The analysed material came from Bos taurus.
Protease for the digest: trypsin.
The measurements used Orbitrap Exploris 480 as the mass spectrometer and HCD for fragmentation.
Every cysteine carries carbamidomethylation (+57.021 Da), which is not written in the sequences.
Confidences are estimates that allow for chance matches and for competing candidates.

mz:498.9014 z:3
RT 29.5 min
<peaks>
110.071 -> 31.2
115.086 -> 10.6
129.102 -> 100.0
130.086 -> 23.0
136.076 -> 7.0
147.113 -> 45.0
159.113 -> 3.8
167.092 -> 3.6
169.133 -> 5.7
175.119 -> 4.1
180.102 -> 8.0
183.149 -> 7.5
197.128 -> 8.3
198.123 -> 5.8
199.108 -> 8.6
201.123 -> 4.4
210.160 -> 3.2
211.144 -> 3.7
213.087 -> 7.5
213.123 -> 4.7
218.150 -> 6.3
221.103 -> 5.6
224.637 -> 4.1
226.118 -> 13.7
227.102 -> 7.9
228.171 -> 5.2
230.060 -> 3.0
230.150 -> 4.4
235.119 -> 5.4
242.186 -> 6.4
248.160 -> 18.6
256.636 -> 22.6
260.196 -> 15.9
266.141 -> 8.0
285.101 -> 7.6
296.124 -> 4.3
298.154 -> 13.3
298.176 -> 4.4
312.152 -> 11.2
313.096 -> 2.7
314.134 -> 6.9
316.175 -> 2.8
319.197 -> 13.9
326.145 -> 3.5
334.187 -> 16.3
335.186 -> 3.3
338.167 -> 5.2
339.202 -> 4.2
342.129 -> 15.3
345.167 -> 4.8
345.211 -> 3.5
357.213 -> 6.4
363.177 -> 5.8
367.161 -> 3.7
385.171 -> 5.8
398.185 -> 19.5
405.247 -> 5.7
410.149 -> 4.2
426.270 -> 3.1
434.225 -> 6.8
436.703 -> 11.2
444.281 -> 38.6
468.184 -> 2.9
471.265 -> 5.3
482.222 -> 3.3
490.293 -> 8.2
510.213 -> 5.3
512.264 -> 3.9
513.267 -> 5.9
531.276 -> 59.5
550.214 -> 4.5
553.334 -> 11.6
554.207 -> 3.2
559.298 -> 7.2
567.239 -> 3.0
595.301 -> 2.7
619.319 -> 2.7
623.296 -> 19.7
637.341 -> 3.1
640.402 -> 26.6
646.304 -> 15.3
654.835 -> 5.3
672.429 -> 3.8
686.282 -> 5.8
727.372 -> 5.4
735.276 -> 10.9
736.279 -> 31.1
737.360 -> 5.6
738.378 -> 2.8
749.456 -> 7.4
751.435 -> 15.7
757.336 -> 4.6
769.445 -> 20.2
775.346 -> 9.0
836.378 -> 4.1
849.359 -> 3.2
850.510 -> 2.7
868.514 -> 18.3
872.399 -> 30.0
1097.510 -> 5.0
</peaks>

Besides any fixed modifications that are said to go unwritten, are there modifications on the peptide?
Yes. Present: oxidation on M2.

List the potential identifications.
1. LM[Oxidation]HPQPEDPDTAK | 99%

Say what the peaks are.
* 110.07 = H immonium
* 129.10 = y1-H2O
* 130.09 = y1-NH3
* 147.11 = y1
* 197.13 = b2-CH4SO
* 201.12 = y2-NH3
* 218.15 = y2
* 266.14 = y5²⁺
* 296.12 = int PDT-H2O
* 312.15 = b5²⁺
* 314.13 = int PDT
* 319.20 = y3
* 334.19 = b3-CH4SO
* 342.13 = int PED
* 363.18 = int HPQ
* 385.17 = int PDTA
* 398.19 = b3
* 434.23 = y4
* 436.70 = y8²⁺
* 510.21 = int M[Oxidation]HPQ
* 513.27 = y5-H2O
* 531.28 = y5
* 554.21 = int PEDPD
* 559.30 = b5-CH4SO
* 567.24 = int PQPED
* 595.30 = a5
* 623.30 = b5
* 646.30 = y6
* 757.34 = y7-H2O
* 775.35 = y7
* 872.40 = y8
* 1097.51 = y10
Another precursor seems to contribute: KVEPVPVTK (2+), giving b2 228.17, y2 248.16, b3 357.21, y4 444.28, b5 553.33, y6 640.40, b7 749.46, y7 769.45, y8 868.51